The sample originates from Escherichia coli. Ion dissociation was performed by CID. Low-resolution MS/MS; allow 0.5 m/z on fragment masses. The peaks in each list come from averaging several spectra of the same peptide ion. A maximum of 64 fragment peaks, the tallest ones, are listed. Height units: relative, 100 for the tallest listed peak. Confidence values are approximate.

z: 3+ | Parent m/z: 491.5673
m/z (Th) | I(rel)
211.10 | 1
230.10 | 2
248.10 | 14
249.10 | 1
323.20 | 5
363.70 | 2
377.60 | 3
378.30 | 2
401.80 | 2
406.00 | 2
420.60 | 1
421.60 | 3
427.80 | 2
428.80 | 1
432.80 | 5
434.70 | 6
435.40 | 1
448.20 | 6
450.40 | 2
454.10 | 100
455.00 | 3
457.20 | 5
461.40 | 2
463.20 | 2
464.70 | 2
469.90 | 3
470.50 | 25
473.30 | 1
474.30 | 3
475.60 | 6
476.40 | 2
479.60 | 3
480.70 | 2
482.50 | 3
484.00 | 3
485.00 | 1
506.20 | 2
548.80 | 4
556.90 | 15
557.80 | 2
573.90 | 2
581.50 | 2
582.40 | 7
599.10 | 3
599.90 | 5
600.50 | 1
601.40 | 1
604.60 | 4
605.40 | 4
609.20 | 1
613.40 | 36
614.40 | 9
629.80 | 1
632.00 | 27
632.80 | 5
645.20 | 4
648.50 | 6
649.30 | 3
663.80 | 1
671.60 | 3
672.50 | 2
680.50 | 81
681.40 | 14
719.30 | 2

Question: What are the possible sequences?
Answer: IPVC(cam)M(ox)HNVEETK (0.99)

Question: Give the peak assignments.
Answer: 248.10 -> y2+; 506.20 -> y4+; 605.40 -> y5+; 719.30 -> y6+; 582.40 -> y9++; 632.00 -> y10++; 680.50 -> y11++; 454.10 -> y11+++; 470.50 -> b4+; 548.80 -> b9++; 613.40 -> b10++

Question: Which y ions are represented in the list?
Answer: y2, y4, y5, y6, y9, y10 and y11.

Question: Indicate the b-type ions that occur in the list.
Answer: b4, b9 and b10.

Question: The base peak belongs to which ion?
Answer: The peak at m/z 454.10 belongs to y11+++, i.e. the last 11 residues (PVCMHNVEETK), charge 3+.